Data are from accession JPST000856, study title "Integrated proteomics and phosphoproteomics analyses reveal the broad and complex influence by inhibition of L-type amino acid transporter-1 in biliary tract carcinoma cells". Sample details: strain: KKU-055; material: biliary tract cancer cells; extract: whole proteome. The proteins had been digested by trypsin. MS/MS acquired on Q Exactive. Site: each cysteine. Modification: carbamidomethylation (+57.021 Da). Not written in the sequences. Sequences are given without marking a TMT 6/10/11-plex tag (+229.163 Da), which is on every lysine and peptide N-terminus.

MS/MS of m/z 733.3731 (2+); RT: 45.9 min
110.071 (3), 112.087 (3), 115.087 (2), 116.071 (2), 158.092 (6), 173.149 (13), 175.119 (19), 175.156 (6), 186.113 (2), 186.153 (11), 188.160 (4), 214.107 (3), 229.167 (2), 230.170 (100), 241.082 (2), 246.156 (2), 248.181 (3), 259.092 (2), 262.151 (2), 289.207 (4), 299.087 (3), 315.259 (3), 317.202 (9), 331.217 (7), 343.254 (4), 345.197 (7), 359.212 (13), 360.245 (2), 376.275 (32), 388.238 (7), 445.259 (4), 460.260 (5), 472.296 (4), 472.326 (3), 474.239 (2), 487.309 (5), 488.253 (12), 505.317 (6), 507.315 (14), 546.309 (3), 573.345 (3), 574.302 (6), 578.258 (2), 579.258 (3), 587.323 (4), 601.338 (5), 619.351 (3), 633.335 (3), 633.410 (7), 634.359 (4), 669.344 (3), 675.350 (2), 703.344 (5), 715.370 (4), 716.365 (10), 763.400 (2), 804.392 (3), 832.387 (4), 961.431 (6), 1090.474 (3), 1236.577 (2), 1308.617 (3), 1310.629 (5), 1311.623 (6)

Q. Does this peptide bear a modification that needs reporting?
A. Yes. Modification entry: deamidation on Q7.

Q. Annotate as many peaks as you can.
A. [(376.275, "y1 +K"), (505.317, "y2 +Q(+0.98)"), (634.359, "y3 +E"), (763.400, "y4 +E"), (317.202, "b1 +S"), (445.259, "b2 +Q"), (574.302, "b3 +E"), (703.344, "b4 +E"), (832.387, "b5 +E"), (961.431, "b6 +E"), (1090.474, "b7 +Q(+0.98)"), (487.309, "y2-18"), (289.207, "a1"), (546.309, "a3"), (675.350, "a4"), (804.392, "a5"), (230.170, "cleaved tag")]

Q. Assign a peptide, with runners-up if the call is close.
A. SQEEEEQ(+0.98)K (secure)

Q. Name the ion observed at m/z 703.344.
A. m/z: 703.344 | Ion: b4 | Description: the first 4 residues (SQEE), charge 1+

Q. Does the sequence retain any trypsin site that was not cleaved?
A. Missed cleavages: none.